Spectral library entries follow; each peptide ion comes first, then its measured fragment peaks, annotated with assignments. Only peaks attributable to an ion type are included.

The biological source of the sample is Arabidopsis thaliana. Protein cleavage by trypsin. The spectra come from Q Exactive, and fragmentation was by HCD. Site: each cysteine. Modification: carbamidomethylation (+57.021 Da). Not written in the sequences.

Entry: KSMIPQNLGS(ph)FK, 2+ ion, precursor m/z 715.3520
171.113=2.5 "internal LG"
216.134=3.3 "b2"
219.079=2.8 "internal SM"
294.181=3.8 "y2"
347.174=3.5 "b3"
420.225=3.9 "y4-H3PO4"
432.264=8.6 "a4"
442.248=5.3 "b4-H2O"
460.259=25.1 "b4"
666.361=100.0 "precursor-H3PO4++"
872.463=45.3 "y8-H3PO4"
953.409=3.0 "y8-NH3"
970.439=24.0 "y8"
985.545=3.9 "y9-H3PO4"
1038.543=3.4 "b10-H3PO4"
1116.586=5.2 "y10-H3PO4"
1203.615=7.4 "y11-H3PO4"
1214.574=2.1 "y10"
1301.599=2.8 "y11"
Assignment confidence: confident, 99%

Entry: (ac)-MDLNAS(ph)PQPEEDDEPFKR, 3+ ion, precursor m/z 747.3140
174.058=36.6 "b1"
175.119=30.5 "y1"
289.085=59.8 "b2"
374.175=18.5 "a3"
402.169=32.7 "b3"
547.335=26.0 "y4"
587.250=15.0 "b5"
631.289=55.2 "y10++"
651.291=24.5 "y16+++"
686.804=20.7 "y11-NH3++"
714.660=45.5 "precursor-H3PO4+++"
714.994=81.7 "precursor-H3PO4+++ iso1"
743.844=79.0 "y12++"
778.355=51.7 "y13-H3PO4++"
813.871=55.2 "y14-H3PO4++"
827.350=28.2 "y13++"
870.896=41.6 "y15-H3PO4++"
919.886=40.7 "y15++"
984.957=16.5 "y17-H3PO4++"
1033.944=18.1 "y17++"
1261.566=100.0 "y10"
Assignment confidence: confident, 99%